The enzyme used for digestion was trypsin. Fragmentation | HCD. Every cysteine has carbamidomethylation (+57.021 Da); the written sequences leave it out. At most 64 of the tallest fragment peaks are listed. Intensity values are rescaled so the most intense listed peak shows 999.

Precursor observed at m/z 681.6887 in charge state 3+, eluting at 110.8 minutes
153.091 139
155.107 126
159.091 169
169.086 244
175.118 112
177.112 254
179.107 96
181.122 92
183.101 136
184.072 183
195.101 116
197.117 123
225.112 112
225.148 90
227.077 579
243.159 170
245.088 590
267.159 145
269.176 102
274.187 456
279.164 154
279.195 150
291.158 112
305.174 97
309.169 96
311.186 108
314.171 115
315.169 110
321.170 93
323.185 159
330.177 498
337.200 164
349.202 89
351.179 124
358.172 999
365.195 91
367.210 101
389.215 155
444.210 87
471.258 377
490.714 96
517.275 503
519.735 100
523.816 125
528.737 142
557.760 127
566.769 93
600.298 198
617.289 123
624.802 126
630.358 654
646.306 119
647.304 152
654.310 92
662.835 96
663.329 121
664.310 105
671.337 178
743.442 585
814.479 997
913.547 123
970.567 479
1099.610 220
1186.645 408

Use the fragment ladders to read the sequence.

Precursor neutral mass is 2042.044 Da (m/z 681.6887, charge state 3+).

Start at 19.018 (water plus a proton) and follow the y series from the C-terminus:
y1 175.118: +156.100 = R
y2 274.187: +99.069 = V
y3 389.215: +115.028 = D
y4 517.275: +128.060 = Q
y5 630.358: +113.083 = L/I
y6 743.442: +113.084 = L/I
y7 814.479: +71.037 = A
y8 913.547: +99.068 = V
y9 970.567: +57.020 = G
y10 1099.610: +129.043 = E
y11 1186.645: +87.035 = S
From the last y ion up to MH+: 856.41 = a stretch of undetermined residues

The b ladder begins at 1.007 (a proton) and is read from the N-terminus:
b2 245.088: +244.081 = possibly D + E, or M(+15.99) + P (order not shown)
b3 358.172: +113.084 = L/I
b4 471.258: +113.086 = L/I
b5 600.298: +129.040 = E
b6 671.337: +71.039 = A

Across the two ladders, b 671.337 to the complement of y 1186.645: 186.08 = W

Together the steps give (244.081 Da)LLEAWSEGVALLQDVR, with each open stretch written as its mass. Read L as L or I.

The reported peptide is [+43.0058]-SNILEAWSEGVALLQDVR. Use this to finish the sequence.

244.081 Da is [+43.0058]-SN, whose residues add up to 244.081.
The whole peptide comes to 2042.043 Da, against 2042.044 measured.

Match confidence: confident
Fragment assignments:
| m/z | ion |
|---|---|
| 175.118 | y(1) |
| 274.187 | y(2) |
| 389.215 | y(3) |
| 517.275 | y(4) |
| 630.358 | y(5) |
| 743.442 | y(6) |
| 814.479 | y(7) |
| 913.547 | y(8) |
| 970.567 | y(9) |
| 1099.610 | y(10) |
| 1186.645 | y(11) |
| 245.088 | b(2) |
| 358.172 | b(3) |
| 471.258 | b(4) |
| 600.298 | b(5) |
| 671.337 | b(6) |
| 227.077 | b(2)-H2O |
| 654.310 | b(6)-NH3 |
| 330.177 | a(3) |
| 314.171 | int. LEA |
| 159.091 | W immonium |